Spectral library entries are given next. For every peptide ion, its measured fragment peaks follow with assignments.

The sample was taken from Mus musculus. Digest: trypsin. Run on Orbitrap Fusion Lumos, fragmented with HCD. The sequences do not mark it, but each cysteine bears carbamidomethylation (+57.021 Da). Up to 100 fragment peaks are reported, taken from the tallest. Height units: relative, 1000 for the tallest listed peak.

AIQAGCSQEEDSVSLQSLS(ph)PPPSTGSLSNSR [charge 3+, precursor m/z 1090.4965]
157.0969 = 39 int(PS-CO), 157.1336 = 134 a2, 167.0813 = 147 int(PS-H2O), 167.1178 = 76 b2-H2O, 169.0982 = 35, 171.0759 = 49, 173.1282 = 67 int(SL-CO), 175.1202 = 99 y1, 178.2248 = 70, 178.2417 = 65
185.0930 = 46 int(PS), 185.1285 = 71 b2, 195.0769 = 33, 195.1127 = 75 int(PP), 197.1290 = 33, 198.0873 = 44 int(SQ-H2O), 200.1034 = 58 int(QA), 201.1236 = 87 int(SL), 216.0985 = 64 int(SQ), 242.1506 = 60 int(IQ)
256.1296 = 53, 257.1280 = 87, 258.1089 = 66 int(QE), 262.1516 = 203 y2, 264.1345 = 248, 284.1232 = 47, 309.1225 = 53, 313.1877 = 306 b3, 328.1169 = 44, 329.1834 = 56 int(SLQ)
341.1863 = 72, 349.1892 = 53, 369.1371 = 38, 370.1224 = 43, 376.1931 = 56 y3, 380.1930 = 66, 384.2256 = 66 b4, 398.2039 = 77, 400.1335 = 57, 441.2432 = 73 b5
463.2273 = 148 y4, 503.2534 = 188 y10++, 542.2162 = 44, 551.7802 = 711 y11++, 576.3148 = 53 y5, 589.2087 = 68, 597.2063 = 51, 600.3073 = 574 y12++, 601.2947 = 108, 634.8149 = 83 y13-H3PO4++
663.3485 = 126 y6, 691.3599 = 72 y14-H3PO4++, 720.3648 = 246 y7, 721.3564 = 111, 744.2625 = 77, 790.4028 = 57, 821.4119 = 237 y8, 908.4463 = 204 y9, 910.3918 = 50, 945.4137 = 60 b9
961.4457 = 45, 988.4762 = 53 y10-NH3, 1005.4964 = 853 y10, 1007.5244 = 76, 1084.5321 = 97 y11-H2O, 1085.5239 = 119 y11-NH3, 1102.5472 = 987 y11, 1122.5480 = 54, 1172.5006 = 67, 1181.5741 = 68
1182.5798 = 107 y12-NH3, 1189.4921 = 102 b11, 1191.4585 = 60, 1199.5992 = 1000 y12, 1250.6245 = 72, 1258.5016 = 65 b12-H2O, 1268.6234 = 345 y13-H3PO4, 1366.5912 = 71 y13, 1367.5500 = 50, 1375.5715 = 54 b13
1381.7013 = 139 y14-H3PO4, 1382.7134 = 156 y14-H3PO4 iso1, 1468.7306 = 307 y15-H3PO4, 1597.7761 = 82, 1797.9424 = 80
Posterior probability: 0.99

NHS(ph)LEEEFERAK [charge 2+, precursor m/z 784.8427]
136.0746 = 83, 141.1030 = 115, 147.1130 = 106 y1, 155.0811 = 109, 175.1189 = 189, 178.2332 = 195, 224.1146 = 121 a2, 226.1528 = 100, 235.0824 = 388 b2-NH3, 240.1351 = 126
244.1299 = 108, 244.1664 = 135, 252.1089 = 1000 b2, 259.0940 = 140 int(EE), 269.1274 = 93, 272.1691 = 87, 291.1228 = 135, 297.1196 = 180, 321.1315 = 373 b3-H3PO4, 412.1470 = 122
434.2185 = 170 b4-H3PO4, 554.2940 = 100, 555.2623 = 115, 670.3203 = 165, 678.8320 = 267 y11-H3PO4++, 683.8303 = 125, 684.3290 = 130, 687.3402 = 238, 709.8230 = 190, 718.3330 = 300
718.8254 = 435, 726.8385 = 159, 727.3409 = 675, 735.8547 = 857 p-H3PO4++, 737.3349 = 114, 767.8120 = 135, 779.4040 = 311 y6, 827.4306 = 135, 842.4082 = 115, 903.9816 = 118
908.4426 = 232 y7, 923.4204 = 115, 1019.4969 = 182, 1037.4772 = 201 y8, 1038.5128 = 115, 1051.5690 = 129, 1077.9485 = 117, 1150.5691 = 539 y9, 1219.5931 = 734 y10-H3PO4
Posterior probability: 0.99